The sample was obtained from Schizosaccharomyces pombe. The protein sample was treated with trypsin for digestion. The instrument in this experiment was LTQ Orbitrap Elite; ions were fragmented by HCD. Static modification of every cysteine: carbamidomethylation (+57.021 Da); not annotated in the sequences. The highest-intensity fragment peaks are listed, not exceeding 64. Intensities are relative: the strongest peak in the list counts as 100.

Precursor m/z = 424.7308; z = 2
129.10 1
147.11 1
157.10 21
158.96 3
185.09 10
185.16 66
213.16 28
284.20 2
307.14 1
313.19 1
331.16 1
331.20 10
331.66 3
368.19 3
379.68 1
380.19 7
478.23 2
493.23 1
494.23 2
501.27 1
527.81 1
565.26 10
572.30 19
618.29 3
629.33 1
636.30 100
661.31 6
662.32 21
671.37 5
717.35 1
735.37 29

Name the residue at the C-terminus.
It is lysine (K).

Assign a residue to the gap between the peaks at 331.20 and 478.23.
Subtraction gives 147.03, which matches the residue mass of methionine (M) with oxidation (147.04).

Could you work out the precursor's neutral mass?
With 1.00728 as the proton mass, (m/z − 1.00728) × 2 = 847.447 Da.

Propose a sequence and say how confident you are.
IVASM(ox)PSK 0.99

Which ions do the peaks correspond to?
129.10 is y1-H2O, 147.11 is y1, 157.10 is internal PS-CO, 185.09 is internal PS, 185.16 is a2, 213.16 is b2, 284.20 is b3, 313.19 is y3-H2O, 331.20 is y3, 368.19 is y7^2, 478.23 is y4, 501.27 is y5-CH4SO, 565.26 is y5, 572.30 is y6-CH4SO, 618.29 is y6-H2O, 636.30 is y6, 671.37 is y7-CH4SO, 717.35 is y7-H2O, 735.37 is y7